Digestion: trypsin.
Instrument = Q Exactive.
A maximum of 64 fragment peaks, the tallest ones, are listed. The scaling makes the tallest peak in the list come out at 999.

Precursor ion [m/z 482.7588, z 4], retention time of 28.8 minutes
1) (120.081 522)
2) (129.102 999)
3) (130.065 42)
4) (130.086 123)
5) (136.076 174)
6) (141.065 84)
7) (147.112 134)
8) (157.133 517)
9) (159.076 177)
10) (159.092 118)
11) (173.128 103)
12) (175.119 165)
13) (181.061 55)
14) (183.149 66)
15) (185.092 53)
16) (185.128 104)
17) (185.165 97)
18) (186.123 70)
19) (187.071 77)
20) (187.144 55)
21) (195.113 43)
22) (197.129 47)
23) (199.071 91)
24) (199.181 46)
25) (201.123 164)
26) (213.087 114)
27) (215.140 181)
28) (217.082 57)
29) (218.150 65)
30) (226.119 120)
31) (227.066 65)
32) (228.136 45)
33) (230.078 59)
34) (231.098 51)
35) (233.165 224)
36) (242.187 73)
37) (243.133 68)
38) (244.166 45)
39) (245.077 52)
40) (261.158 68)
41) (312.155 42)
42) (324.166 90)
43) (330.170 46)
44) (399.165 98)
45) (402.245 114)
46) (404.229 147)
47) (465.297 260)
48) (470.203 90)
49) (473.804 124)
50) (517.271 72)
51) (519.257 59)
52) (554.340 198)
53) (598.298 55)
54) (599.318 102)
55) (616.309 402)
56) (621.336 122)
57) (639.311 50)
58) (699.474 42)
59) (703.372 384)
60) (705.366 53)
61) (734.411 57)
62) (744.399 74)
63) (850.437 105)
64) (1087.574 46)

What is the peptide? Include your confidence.
ALEDANKVTEIKPDWAK (prob. 99%)

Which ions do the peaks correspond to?
129.102 (y1-H2O), 130.086 (y1-NH3), 147.112 (y1), 157.133 (a2), 159.092 (imm. W), 185.128 (b2), 201.123 (y2-NH3), 218.150 (y2), 399.165 (internal-PDW), 404.229 (y3), 470.203 (internal-PDWA), 519.257 (y4), 598.298 (y5-H2O), 616.309 (y5), 744.399 (y6), 1087.574 (y9)